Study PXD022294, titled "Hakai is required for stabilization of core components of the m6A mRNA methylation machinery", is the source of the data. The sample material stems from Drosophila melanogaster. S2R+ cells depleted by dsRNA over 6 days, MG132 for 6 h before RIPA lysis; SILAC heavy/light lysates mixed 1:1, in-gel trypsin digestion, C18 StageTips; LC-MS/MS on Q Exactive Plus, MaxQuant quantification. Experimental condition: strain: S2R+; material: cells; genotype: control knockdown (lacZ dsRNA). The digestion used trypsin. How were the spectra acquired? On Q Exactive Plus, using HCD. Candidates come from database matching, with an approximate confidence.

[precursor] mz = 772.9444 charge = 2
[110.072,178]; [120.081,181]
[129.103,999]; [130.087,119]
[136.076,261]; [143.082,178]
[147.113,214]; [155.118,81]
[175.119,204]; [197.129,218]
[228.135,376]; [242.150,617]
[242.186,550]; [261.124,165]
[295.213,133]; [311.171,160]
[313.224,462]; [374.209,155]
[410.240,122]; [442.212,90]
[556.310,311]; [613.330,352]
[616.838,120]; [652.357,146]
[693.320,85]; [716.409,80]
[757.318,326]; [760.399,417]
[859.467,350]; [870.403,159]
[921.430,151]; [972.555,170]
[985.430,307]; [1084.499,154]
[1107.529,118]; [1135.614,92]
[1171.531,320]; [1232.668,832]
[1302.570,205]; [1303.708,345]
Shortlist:
* LKAPYIVFGPPGTGK 99%
Mods: none | Monoisotopic mass: 1543.8762 Da | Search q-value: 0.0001 | Neutral mass: 1543.874 Da | Stretches of unproven order: P10-G14
Marked peaks: 120.08 (imm(F)), 129.10 (y1-H2O), 130.09 (y1-NH3), 136.08 (imm(Y)), 147.11 (y1), 242.19 (b2), 261.12 (int. PY), 295.21 (b3-H2O), 313.22 (b3), 374.21 (int. PYI), 556.31 (y6), 613.33 (y7), 616.84 (y12++), 652.36 (y13++), 716.41 (y14++), 760.40 (y8), 859.47 (y9), 972.56 (y10), 1135.61 (y11), 1232.67 (y12), 1303.71 (y13)